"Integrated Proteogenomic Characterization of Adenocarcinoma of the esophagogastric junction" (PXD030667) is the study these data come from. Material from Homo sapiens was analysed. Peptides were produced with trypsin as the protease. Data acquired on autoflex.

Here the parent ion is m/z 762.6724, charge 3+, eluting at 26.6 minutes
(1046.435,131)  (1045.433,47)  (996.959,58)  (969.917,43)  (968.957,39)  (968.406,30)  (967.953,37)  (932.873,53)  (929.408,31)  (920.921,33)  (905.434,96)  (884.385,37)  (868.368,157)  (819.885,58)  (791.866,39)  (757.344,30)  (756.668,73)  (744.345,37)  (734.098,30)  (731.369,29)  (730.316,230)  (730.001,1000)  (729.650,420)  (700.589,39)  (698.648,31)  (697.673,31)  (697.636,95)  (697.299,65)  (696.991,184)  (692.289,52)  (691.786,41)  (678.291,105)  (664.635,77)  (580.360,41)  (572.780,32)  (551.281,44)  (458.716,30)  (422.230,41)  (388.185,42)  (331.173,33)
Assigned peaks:
388.19 → y6²⁺
868.37 → y16²⁺
932.87 → y17²⁺ +E
968.41 → y18²⁺ +A
678.29 → y19³⁺ +P
1045.43 → y20²⁺ +G
697.30 → y20³⁺
729.65 → y21³⁺ +P
551.28 → b6
905.43 → b10
757.34 → y6-H2O
967.95 → y19-H3PO4²⁺
730.00 → precursor-H3PO4³⁺
756.67 → precursor-H2O³⁺
697.64 → y20³⁺ M+1
Possible identities:
  VPGPAEGPAEPAAEAS[Phospho]DEAERR (90%)
Theoretical neutral mass: 2284.9961 Da
Error: -0.3 ppm
Bond coverage: 8 of 21
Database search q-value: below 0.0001
Organism: Homo sapiens
Order not fixed by the main ion series: G7-E10, P11-S16, D17-R22